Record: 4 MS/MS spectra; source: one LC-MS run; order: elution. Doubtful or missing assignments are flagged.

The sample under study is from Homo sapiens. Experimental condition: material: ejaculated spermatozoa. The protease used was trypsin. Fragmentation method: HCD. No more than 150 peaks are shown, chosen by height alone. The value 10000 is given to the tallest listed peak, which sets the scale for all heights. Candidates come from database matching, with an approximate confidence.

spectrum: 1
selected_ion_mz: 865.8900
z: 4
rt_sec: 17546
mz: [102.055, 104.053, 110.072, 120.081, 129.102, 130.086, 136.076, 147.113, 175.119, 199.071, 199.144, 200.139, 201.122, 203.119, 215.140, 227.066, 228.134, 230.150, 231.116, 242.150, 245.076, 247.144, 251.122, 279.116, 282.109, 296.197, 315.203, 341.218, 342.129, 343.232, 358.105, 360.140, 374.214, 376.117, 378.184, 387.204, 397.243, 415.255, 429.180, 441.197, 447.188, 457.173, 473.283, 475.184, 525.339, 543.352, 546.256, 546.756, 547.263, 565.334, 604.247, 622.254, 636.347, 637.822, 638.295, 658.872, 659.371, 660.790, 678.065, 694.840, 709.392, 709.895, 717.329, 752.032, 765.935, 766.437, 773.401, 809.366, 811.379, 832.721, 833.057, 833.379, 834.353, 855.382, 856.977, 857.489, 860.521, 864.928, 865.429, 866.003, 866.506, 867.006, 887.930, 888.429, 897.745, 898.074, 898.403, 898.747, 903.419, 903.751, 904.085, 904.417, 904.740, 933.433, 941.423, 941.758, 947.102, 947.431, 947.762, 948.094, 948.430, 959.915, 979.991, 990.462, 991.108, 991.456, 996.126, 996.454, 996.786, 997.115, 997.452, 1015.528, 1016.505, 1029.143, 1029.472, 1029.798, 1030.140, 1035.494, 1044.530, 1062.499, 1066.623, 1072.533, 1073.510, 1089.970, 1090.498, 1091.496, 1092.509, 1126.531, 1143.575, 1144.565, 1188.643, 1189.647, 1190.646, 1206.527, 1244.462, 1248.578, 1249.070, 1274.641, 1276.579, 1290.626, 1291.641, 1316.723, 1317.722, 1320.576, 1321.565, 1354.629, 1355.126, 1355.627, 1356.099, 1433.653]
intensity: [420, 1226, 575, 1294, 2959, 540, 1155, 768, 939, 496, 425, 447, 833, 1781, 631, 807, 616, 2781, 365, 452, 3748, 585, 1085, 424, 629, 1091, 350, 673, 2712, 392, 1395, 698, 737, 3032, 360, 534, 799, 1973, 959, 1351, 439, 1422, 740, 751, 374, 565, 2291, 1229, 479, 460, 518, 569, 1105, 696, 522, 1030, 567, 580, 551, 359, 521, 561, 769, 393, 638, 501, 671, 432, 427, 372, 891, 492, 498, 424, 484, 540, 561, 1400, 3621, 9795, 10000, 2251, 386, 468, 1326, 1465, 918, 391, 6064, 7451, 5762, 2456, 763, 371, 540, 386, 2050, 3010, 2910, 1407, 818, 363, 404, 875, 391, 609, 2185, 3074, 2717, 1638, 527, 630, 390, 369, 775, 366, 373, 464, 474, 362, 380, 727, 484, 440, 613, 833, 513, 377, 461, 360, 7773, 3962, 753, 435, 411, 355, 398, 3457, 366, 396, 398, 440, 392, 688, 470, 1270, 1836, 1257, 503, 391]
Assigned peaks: 903.751 is y23^3 iso1, 903.419 is y23^3, 904.085 is y23^3 iso2, 245.076 is b2, 996.454 is y25^3 iso1, 376.117 is b3, 947.431 is y24^3 iso1, 947.762 is y24^3 iso2, 996.786 is y25^3 iso2, 342.129 is int PDE, 904.417 is y23^3 iso3, 546.256 is y10^2, 996.126 is y25^3, 947.102 is y24^3, 1355.126 is y23^2 iso1, 997.115 is y25^3 iso3, 457.173 is b4-H2O, 948.094 is y24^3 iso3, 358.105 is b3-H2O, 120.081 is imm. F, 1354.629 is y23^2, 1355.627 is y23^2 iso2, 546.756 is y10^2 iso1, 104.053 is imm. M, 136.076 is imm. Y, 636.347 is y6, 251.122 is int FM-CO, 175.119 is y1, 833.057 is y21^3 iso1, 990.462 is y9, 1091.496 is y10, 227.066 is b2-H2O, 1029.472 is y26^3 iso1, 717.329 is y13^2, 475.184 is b4, 473.283 is y5, 374.214 is y4, 1320.576 is y12, 341.218 is int ILN, 773.401 is y7, 228.134 is int LN, 247.144 is int VF, 660.790 is y12^2, 110.072 is imm. H, 622.254 is b5, 387.204 is y7^2, 604.247 is b5-H2O, 1092.509 is y10 iso1, 1073.510 is y10-H2O, 200.139 is int LN-CO, 447.188 is a4, 1206.527 is y11, 279.116 is int FM, 102.055 is a1, 1249.070 is y21^2 iso1, 1433.653 is y13, 1126.531 is y19^2, 1030.140 is y26^3 iso3, 832.721 is y21^3, 933.433 is y8, 1029.143 is y26^3, 1029.798 is y26^3 iso2, 231.116 is int MV, 378.184 is int MVF, 1248.578 is y21^2
Possible sequences:
- EDMVFMPDEDERKEYILNDTGC(+57.02)HYVGAAR	99%
Mods: carbamidomethylation on C22; Elemental formula: C147H222N40O51S3; Theoretical neutral mass: 3459.5170 Da; Protein's organism: Homo sapiens

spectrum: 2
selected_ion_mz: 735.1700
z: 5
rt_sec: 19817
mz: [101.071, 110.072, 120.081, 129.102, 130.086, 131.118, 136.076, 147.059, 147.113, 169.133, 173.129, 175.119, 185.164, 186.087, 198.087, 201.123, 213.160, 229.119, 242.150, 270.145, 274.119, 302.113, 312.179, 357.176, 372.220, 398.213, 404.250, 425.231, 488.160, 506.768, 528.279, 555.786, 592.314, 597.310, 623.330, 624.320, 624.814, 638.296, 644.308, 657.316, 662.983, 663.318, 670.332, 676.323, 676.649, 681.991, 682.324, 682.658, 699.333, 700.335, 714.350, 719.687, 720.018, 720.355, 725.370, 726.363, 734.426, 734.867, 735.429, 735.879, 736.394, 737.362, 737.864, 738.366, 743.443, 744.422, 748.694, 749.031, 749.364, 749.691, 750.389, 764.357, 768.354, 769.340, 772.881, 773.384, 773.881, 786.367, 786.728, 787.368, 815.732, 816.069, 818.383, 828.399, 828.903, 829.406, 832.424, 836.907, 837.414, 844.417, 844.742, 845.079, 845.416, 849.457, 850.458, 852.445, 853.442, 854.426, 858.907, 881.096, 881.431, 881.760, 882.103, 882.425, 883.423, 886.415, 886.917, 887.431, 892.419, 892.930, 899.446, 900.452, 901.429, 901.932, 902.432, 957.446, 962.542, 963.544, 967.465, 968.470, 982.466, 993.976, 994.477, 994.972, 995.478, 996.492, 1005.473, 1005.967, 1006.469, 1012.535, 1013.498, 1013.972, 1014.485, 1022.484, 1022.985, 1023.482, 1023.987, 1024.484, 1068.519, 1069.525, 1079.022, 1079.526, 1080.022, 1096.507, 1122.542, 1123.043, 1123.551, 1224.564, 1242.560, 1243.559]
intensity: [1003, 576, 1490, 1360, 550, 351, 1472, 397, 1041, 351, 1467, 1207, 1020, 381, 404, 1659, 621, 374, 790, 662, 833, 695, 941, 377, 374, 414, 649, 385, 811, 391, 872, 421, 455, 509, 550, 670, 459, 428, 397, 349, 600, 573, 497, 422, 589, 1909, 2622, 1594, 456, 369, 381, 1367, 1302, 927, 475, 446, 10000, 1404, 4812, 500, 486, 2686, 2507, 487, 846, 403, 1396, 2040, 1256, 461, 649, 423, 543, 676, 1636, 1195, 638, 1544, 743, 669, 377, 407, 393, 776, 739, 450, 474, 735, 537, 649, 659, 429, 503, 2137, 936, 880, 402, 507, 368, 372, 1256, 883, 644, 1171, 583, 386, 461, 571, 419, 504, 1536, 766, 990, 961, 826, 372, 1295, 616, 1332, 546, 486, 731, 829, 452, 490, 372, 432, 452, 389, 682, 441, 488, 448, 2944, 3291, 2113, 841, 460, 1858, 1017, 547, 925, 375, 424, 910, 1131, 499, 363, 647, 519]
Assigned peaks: 1022.985 is y18^2 iso1, 1022.484 is y18^2, 737.362 is y12^2, 682.324 is y18^3 iso1, 737.864 is y12^2 iso1, 1023.482 is y18^2 iso2, 749.031 is y20^3 iso1, 681.991 is y18^3, 201.123 is b2, 772.881 is y13^2, 682.658 is y18^3 iso2, 786.367 is b7, 899.446 is b8, 173.129 is a2, 748.694 is y20^3, 719.687 is y19^3, 720.018 is y19^3 iso1, 749.364 is y20^3 iso2, 881.431 is b8-H2O, 175.119 is y1, 773.384 is y13^2 iso1, 1123.043 is y20^2 iso1, 101.071 is imm. Q, 901.429 is y15^2, 901.932 is y15^2 iso1, 312.179 is y2, 720.355 is y19^3 iso2, 1079.526 is y19^2 iso1, 1122.542 is y20^2, 528.279 is b5, 1023.987 is y18^2 iso3, 994.477 is y17^2 iso1, 902.432 is y15^2 iso2, 242.150 is int LQ, 828.399 is y14-NH3^2, 900.452 is b8 iso1, 828.903 is y14-NH3^2 iso1, 836.907 is y14^2, 993.976 is y17^2, 1012.535 is b9, 769.340 is b7-NH3, 624.320 is y10^2, 787.368 is b7 iso1, 844.417 is y23^3, 773.881 is y13^2 iso2, 662.983 is y17^3, 110.072 is imm. H, 663.318 is y17^3 iso1, 1079.022 is y19^2, 768.354 is b7-H2O, 837.414 is y14^2 iso1, 597.310 is y5, 892.930 is y15-NH3^2, 1123.551 is y20^2 iso2, 995.478 is y17^2 iso3, 1013.972 is y18-NH3^2, 738.366 is y12^2 iso2, 982.466 is y8, 725.370 is y6, 994.972 is y17^2 iso2, 829.406 is y14-NH3^2 iso2, 764.357 is y13-NH3^2, 555.786 is y9^2, 892.419 is y15-H2O^2, 186.087 is int GQ, 1080.022 is y19^2 iso2, 229.119 is int VE, 657.316 is b6
Possible sequences:
- LSNNVEELLQSSLSLGGQEQAPEHKQEQGVEHR as its M+1 isotope	90%
Mods: none; Elemental formula: C153H248N48O57; Theoretical neutral mass: 3669.7983 Da; Protein's organism: Homo sapiens

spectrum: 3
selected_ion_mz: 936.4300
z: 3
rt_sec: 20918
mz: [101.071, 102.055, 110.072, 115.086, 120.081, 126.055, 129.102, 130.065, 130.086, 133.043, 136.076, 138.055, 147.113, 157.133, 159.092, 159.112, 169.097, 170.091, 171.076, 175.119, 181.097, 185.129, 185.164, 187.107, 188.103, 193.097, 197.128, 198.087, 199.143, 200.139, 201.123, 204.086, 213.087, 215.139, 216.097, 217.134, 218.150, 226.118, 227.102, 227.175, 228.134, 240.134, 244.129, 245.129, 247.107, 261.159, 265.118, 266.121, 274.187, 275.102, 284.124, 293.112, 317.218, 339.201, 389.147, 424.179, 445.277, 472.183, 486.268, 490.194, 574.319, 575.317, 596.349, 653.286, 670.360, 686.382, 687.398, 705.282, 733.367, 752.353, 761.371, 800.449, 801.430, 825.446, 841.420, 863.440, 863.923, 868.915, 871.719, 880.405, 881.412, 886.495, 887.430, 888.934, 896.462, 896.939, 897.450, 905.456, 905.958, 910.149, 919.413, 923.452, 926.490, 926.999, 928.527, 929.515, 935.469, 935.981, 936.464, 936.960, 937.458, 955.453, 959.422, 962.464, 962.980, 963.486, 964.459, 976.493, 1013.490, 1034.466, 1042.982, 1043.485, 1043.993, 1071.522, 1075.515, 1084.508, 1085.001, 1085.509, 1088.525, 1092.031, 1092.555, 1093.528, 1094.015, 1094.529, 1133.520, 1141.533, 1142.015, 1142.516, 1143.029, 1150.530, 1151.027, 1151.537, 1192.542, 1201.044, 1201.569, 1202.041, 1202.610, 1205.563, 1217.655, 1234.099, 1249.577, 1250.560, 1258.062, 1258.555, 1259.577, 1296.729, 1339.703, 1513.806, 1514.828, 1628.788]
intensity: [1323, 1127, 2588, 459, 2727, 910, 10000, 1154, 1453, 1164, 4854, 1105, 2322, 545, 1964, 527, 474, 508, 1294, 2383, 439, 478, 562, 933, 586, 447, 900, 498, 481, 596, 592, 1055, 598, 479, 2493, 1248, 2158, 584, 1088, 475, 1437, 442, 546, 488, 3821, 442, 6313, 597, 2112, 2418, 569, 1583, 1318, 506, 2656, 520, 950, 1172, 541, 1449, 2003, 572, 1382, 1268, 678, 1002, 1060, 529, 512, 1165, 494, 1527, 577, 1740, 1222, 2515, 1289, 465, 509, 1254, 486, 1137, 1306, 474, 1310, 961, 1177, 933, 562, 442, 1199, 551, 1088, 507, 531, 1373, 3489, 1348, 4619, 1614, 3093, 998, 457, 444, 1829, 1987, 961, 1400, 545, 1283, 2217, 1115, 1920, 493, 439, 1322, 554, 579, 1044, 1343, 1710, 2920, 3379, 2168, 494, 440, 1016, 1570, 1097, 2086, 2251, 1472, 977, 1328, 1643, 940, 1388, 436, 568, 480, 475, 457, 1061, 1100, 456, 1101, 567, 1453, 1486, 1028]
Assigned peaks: 129.102 is y1-H2O, 265.118 is a2, 136.076 is imm. Y, 1093.528 is y18^2, 389.147 is b3-H2O, 110.072 is imm. H, 275.102 is b2-H2O, 147.113 is y1, 1151.027 is y19^2 iso1, 1042.982 is y17^2, 218.150 is y2, 1150.530 is y19^2, 574.319 is y5, 963.486 is y16^2 iso1, 1043.993 is y17^2 iso2, 962.980 is y16^2, 293.112 is b2, 1142.516 is y19-NH3^2 iso1, 1151.537 is y19^2 iso2, 130.086 is y1-NH3, 490.194 is b4-H2O, 929.515 is y8, 1201.044 is y20^2, 101.071 is imm. Q, 1084.508 is y18-H2O^2, 317.218 is y3, 896.462 is y15-H2O^2, 1034.466 is y17-NH3^2, 841.420 is y14^2, 133.043 is imm. C(cam), 102.055 is a1, 1043.485 is y17^2 iso1, 1258.555 is y21^2 iso1, 1258.062 is y21^2, 687.398 is y6, 1142.015 is y19-NH3^2, 1192.542 is y20-NH3^2, 896.939 is y15-NH3^2, 445.277 is y4, 905.456 is y15^2, 670.360 is y11^2, 266.121 is a2 iso1, 200.139 is y2-H2O, 201.123 is y2-NH3, 1085.509 is y18-H2O^2 iso2, 575.317 is y5 iso1, 1339.703 is y11, 905.958 is y15^2 iso1, 1085.001 is y18-H2O^2 iso1, 705.282 is b6-H2O, 159.112 is y3^2, 1249.577 is y21-NH3^2, 1141.533 is y19-H2O^2
Possible sequences:
- EYNTNTC(+57.02)DQN(+0.98)LNHC(+57.02)LELIEQVAK	45%
- EYNTNTC(+57.02)DQNLN(+0.98)HC(+57.02)LELIEQVAK	45%
- EYNTNTC(+57.02)DQ(+0.98)NLNHC(+57.02)LELIEQVAK	10%
The doubt is over which residue is modified.
Protein's organism: Homo sapiens

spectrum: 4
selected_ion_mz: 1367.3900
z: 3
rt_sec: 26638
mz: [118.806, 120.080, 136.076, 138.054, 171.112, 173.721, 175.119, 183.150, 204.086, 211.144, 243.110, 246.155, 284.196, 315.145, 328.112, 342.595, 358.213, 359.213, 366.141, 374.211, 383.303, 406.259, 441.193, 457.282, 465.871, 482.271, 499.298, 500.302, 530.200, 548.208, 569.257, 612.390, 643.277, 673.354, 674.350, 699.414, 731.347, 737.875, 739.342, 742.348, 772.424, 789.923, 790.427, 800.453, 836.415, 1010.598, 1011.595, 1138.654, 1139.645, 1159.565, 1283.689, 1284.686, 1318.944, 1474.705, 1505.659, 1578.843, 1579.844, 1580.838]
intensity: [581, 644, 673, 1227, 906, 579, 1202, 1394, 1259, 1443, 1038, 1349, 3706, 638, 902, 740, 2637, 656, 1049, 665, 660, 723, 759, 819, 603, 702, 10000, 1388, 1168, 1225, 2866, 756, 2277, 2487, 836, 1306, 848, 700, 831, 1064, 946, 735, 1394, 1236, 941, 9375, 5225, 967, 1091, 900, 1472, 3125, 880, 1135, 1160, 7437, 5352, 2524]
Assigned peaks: 499.298 is y5, 1010.598 is y10, 1578.843 is y15, 1579.844 is y15 iso1, 1011.595 is y10 iso1, 569.257 is int PDDIQ, 358.213 is int PIF, 1580.838 is y15 iso2, 673.354 is int PIFVTD, 211.144 is int PI, 183.150 is int PI-CO, 790.427 is y15^2 iso1, 500.302 is y5 iso1, 246.155 is y2, 699.414 is y7, 800.453 is y8, 175.119 is y1, 742.348 is b7-H2O, 1138.654 is y11, 171.112 is int VA, 328.112 is int PDD, 1159.565 is b11, 457.282 is y9^2, 789.923 is y15^2, 482.271 is y5-NH3, 136.076 is imm. Y, 359.213 is int PIF iso1, 120.080 is imm. F, 315.145 is int WQ
Possible sequences:
- AWQTATTTLNASNLIYPIFVTDVPDDIQPITSLPGVAR as its M+1 isotope	75%
- AWQTATTTLNASN(+0.98)LIYPIFVTDVPDDIQPITSLPGVAR	10%
A deamidated peptide is hard to tell from a heavier isotope of the unmodified one.
Protein's organism: Homo sapiens